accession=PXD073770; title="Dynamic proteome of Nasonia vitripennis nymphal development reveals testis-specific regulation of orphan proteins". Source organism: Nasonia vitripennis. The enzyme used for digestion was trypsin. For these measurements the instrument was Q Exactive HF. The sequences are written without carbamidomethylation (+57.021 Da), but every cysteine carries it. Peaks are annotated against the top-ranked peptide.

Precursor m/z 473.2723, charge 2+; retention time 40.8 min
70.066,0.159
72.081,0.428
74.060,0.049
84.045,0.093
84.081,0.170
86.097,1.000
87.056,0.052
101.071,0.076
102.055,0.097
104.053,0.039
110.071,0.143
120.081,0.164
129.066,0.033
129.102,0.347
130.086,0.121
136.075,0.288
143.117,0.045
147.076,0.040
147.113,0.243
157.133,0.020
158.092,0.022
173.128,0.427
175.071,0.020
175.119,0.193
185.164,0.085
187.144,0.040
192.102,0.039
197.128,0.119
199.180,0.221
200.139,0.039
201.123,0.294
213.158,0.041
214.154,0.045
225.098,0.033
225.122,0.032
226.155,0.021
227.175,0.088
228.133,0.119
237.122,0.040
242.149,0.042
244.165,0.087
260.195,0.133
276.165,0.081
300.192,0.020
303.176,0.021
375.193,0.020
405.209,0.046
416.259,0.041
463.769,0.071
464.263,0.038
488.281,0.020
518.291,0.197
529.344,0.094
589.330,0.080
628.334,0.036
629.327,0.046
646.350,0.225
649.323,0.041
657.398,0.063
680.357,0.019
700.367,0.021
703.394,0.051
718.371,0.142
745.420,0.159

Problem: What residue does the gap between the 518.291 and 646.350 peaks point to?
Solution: The difference is 128.059, which corresponds to glutamine (Q), residue mass 128.059.

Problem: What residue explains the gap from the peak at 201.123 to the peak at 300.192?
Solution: Observed 99.069, residue mass 99.068, matched to valine (V).

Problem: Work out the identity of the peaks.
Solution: 175.119 y1, 276.165 y2, 405.209 y3, 518.291 y4, 646.350 y5, 745.420 y6, 201.123 b2, 300.192 b3, 158.092 y1-NH3, 628.334 y5-H2O, 629.327 y5-NH3, 173.128 a2, 464.263 prec-H2O++, 185.164 internal-LV-CO, 200.139 internal-VQ-CO, 213.158 internal-LV, 214.154 internal-QL-CO, 228.133 internal-VQ, 242.149 internal-QL, 72.081 imm. V, 74.060 imm. T, 84.045 imm. E-H2O, 86.097 imm. L/I, 101.071 imm. Q, 102.055 imm. E

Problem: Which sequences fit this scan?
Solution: SLVQLETR
Chance of being right: 99%

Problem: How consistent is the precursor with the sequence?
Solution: The m/z should be 473.2718 in theory, so the error is +1.0 ppm.

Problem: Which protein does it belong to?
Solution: Fatty acid synthase (100121447, A0A7M7GC03), residues 2134 to 2141.

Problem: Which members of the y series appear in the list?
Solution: y1, y2, y3, y4, y5 and y6.

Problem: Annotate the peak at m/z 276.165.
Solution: m/z 276.165 is assigned as y2, that is, the last 2 residues (TR), charge 1+.